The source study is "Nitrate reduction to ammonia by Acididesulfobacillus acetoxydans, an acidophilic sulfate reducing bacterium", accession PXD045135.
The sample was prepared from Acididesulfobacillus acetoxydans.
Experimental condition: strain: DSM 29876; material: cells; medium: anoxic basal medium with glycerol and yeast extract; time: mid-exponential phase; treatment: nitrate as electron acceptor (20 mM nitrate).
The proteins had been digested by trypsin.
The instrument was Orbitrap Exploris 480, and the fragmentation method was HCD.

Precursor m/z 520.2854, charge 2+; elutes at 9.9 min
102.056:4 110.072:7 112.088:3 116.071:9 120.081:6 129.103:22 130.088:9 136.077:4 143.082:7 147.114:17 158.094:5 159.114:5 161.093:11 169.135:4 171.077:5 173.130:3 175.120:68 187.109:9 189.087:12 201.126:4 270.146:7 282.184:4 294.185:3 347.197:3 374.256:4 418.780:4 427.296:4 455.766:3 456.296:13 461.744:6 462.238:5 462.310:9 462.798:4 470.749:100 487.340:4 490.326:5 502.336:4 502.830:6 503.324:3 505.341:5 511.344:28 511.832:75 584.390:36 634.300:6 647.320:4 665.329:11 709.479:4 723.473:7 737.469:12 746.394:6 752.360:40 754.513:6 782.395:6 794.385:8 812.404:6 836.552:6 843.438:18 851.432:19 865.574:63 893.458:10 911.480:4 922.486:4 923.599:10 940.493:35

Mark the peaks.
147.114 → y1 +K
294.185 → y2 +F
843.438 → y6
940.493 → y7 +P
470.749 → y7^2
746.394 → b6
893.458 → b7 +F
129.103 → y1-H2O
130.088 → y1-NH3
922.486 → y7-H2O
461.744 → y7-H2O^2
462.238 → y7-NH3^2
169.135 → a2
647.320 → internal PYRET
794.385 → internal PYRETF
102.056 → immonium E
112.088 → immonium R-NH3
120.081 → immonium F
136.077 → immonium Y

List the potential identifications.
VPYRETFK (confidence 0.90)
Likely interfering peptide: STVSGFNAEK/2 at m/z 520.26, with b2 189.087, y3 347.197, y6 665.329, y7 752.360, y8 851.432